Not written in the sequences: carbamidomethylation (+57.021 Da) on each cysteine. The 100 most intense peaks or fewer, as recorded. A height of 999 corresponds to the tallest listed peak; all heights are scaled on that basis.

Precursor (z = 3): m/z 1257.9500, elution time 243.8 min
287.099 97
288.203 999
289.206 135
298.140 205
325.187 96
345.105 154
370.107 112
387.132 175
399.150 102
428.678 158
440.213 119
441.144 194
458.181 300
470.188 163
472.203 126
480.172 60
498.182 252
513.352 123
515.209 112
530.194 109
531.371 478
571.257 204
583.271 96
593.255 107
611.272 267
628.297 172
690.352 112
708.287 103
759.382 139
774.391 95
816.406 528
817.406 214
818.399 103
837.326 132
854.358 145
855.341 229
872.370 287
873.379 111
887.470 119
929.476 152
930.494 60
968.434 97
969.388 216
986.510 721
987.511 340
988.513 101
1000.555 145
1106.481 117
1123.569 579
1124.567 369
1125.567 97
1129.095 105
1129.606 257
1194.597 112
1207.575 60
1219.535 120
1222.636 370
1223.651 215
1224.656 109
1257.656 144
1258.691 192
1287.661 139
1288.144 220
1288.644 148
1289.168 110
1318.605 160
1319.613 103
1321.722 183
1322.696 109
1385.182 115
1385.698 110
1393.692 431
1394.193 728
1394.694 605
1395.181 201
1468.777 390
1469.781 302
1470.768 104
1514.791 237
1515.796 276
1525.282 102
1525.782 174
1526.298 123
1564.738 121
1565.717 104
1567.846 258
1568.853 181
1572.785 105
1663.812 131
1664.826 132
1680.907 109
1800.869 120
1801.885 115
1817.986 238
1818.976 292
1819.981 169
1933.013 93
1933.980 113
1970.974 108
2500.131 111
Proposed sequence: GIDDNLDEIPDGEMPQVDHLVFVVHGIGPVCDLR via the M+1 peak (confidence 90%)
Modified residues: only the fixed ones
Bond coverage: 20 of 33
From protein: SEC23-interacting protein (SEC23IP, Q9Y6Y8)
Location: 427-460
Precursor neutral mass: 3770.828 Da (M+1 peak)
Residues the ladder does not order: G1-I2, D3-N5, D7-E8, P10-D11, G12-M14, P15-V17, P29-D32, L33-R34
Fragment annotation: 288.203 y2+, 1394.193 y25++ isotope, 986.510 y9+, 1394.694 y25++ 2nd isotope, 1123.569 y10+, 816.406 y7+, 1393.692 y25++, 1468.777 y13+, 1222.636 y11+, 1124.567 y10+ isotope, 987.511 y9+ isotope, 1469.781 y13+ isotope, 1818.976 y16+ isotope, 872.370 b8+, 611.272 b6-NH3+, 1567.846 y14+, 1129.606 y20++ isotope, 498.182 b5-NH3+, 1817.986 y16+, 855.341 b8-NH3+, 817.406 y7+ isotope, 1321.722 y12+, 1568.853 y14+ isotope, 628.297 b6+, 1819.981 y16+ 2nd isotope, 345.105 internal DDN, 929.476 y8+, 854.358 b8-H2O+, 1287.661 y23++, 759.382 y6+, 289.206 y2+ isotope, 472.203 internal NLDE, 1800.869 y32++, 440.213 internal PQVD, 1385.182 y25-NH3++, 515.209 b5+, 873.379 b8+ isotope, 530.194 internal PDGEM, 1680.907 y15+, 1129.095 y20++, 399.150 internal PDGE, 988.513 y9+ 2nd isotope, 968.434 b9-NH3+, 1125.567 y10+ 2nd isotope, 325.187 internal PQV, 1933.013 y17+

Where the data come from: Sample origin: Homo sapiens. Sample details: material: eutopic endometrial stromal cells; method: SILAC spike-in standard, Q Exactive LC-MS/MS. Enzyme used for proteolysis: trypsin. How were the ions fragmented? By HCD.